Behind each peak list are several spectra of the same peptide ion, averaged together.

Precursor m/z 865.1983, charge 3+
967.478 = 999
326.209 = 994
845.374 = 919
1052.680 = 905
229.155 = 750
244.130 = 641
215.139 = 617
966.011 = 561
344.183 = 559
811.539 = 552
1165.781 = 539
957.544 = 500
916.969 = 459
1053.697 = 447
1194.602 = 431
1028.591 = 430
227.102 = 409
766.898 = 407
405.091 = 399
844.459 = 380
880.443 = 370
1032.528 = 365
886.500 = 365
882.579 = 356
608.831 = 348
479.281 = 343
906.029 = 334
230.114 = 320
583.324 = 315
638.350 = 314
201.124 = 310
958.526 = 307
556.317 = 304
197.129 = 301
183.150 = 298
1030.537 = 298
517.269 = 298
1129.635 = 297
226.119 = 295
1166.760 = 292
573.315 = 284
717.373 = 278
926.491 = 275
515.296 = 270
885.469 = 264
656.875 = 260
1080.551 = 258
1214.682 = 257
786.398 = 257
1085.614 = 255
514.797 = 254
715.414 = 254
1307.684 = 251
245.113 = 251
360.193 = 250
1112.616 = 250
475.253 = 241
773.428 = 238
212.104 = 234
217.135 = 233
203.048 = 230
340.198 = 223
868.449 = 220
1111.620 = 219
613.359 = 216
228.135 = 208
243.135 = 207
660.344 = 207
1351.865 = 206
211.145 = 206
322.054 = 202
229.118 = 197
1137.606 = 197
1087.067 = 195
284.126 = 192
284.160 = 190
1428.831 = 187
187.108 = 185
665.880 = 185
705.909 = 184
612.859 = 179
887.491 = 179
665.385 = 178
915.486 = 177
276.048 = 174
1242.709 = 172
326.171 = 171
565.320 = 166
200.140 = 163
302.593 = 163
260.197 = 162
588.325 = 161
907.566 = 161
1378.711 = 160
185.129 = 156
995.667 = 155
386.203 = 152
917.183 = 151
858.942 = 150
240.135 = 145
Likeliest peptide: QRLFDIIAATISVLGIAPNKLVLK
P(correct): 0.99
Competing matches: none
Modified residues: none
Calculated monoisotopic mass: 2592.5731 Da
Organism: Escherichia coli
Order taken from the database: Q1-D5, P18-V22, L23-K24
Fragment matches: 260.20 y_2; 811.54 y_7; 882.58 y_8; 995.67 y_9; 1052.68 y_10; 1165.78 y_11; 1351.87 y_13; 660.34 b_5; 773.43 b_6; 886.50 b_7; 957.54 b_8; 479.28 b_8^2; 1028.59 b_9; 514.80 b_9^2; 1129.64 b_10; 565.32 b_10^2; 1242.71 b_11; 665.39 b_12^2; 1428.83 b_13; 1111.62 b_10-H2O; 1112.62 b_10-NH3; 556.32 b_10-H2O^2; 612.86 b_11-H2O^2; 613.36 b_11-NH3^2; 656.88 b_12-NH3^2; 705.91 b_13-H2O^2; 226.12 AAT-H2O internal; 244.13 AAT internal; 340.20 PNK internal; 515.30 b_9^2 M+1; 665.88 b_12^2 M+1; 887.49 b_7 M+1; 1053.70 y_10 M+1

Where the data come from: Species sampled: Escherichia coli. MS2 fragmentation method: HCD.